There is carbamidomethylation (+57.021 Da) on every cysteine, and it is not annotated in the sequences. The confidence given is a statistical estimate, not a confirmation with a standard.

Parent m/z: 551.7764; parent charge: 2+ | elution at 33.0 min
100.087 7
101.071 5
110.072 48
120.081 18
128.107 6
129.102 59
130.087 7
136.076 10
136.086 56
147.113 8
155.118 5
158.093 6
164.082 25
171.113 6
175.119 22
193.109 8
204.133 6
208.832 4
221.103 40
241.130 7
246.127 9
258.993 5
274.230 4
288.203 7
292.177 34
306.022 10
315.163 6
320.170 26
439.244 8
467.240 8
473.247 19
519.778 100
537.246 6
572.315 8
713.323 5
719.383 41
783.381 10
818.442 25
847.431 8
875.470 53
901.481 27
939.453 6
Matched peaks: y1 at 175.119, y5 at 537.246, y7 at 783.381, b1 at 164.082, b2 at 221.103, b3 at 320.170, b4 at 467.240, y1-NH3 at 158.093, y5-CH4SO at 473.247, y6-CH4SO at 572.315, y7-CH4SO at 719.383, y9-CH4SO at 875.470, a1 at 136.086, a2 at 193.109, a3 at 292.177, a4 at 439.244, parent-CH4SO²⁺ at 519.778, imm(H) at 110.072, imm(F) at 120.081
Likeliest peptide: (+26.02)-HGVFVGSAM(+15.99)R (0.80); alternatively none of these (0.20)

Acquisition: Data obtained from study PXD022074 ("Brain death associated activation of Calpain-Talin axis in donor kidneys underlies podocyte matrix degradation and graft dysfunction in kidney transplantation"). Taxonomy: Homo sapiens. Sample conditions: run type: fraction series; material: kidney cortex biopsy, pooled; fraction: gel slice 11. For digestion, trypsin was used. Acquisition instrument: Q Exactive HF.